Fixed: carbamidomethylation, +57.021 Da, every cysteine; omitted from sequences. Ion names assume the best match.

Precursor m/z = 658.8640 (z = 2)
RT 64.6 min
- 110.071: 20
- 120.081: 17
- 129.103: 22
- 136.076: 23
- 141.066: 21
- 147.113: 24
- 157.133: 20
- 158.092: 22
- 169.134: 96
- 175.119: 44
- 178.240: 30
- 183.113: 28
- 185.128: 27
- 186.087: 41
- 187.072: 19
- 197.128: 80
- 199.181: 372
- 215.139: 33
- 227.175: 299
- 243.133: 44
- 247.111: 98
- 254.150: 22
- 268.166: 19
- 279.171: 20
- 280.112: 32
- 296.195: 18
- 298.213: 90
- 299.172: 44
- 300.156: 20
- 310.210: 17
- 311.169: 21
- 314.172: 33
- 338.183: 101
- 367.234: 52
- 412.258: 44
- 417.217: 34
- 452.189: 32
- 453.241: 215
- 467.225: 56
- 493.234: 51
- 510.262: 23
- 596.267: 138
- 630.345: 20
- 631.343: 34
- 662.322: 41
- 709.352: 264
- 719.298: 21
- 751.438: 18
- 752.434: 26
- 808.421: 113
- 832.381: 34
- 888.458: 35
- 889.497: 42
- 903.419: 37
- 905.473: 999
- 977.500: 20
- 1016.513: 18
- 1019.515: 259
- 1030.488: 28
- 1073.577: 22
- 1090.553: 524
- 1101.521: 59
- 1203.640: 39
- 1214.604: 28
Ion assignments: 175.119 is y1; 338.183 is y2; 467.225 is y3; 596.267 is y4; 709.352 is y5; 808.421 is y6; 905.473 is y7; 453.241 is y7^2; 1019.515 is y8; 510.262 is y8^2; 1090.553 is y9; 1203.640 is y10; 227.175 is b2; 298.213 is b3; 412.258 is b4; 158.092 is y1-NH3; 199.181 is a2; 157.133 is internal LA-CO; 169.134 is internal PV-CO; 185.128 is internal LA; 186.087 is internal AN; 197.128 is internal PV; 215.139 is internal IE-CO; 243.133 is internal IE; 299.172 is internal LAN; 310.210 is internal PVI; 311.169 is internal NPV; 136.076 is imm Y
Peptide: LLANPVIEEYR, confident
PTMs: none | Backbone bonds with an ion: 10 of 10 | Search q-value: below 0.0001 | Measured neutral mass: 1315.713 Da | Residues whose order the peaks leave open: none

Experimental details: The sample analysed here came from Moorella thermoacetica ATCC 39073. The sample: strain: ATCC 39073. Enzyme: trypsin. Recorded with HCD fragmentation (instrument: Orbitrap Fusion Lumos).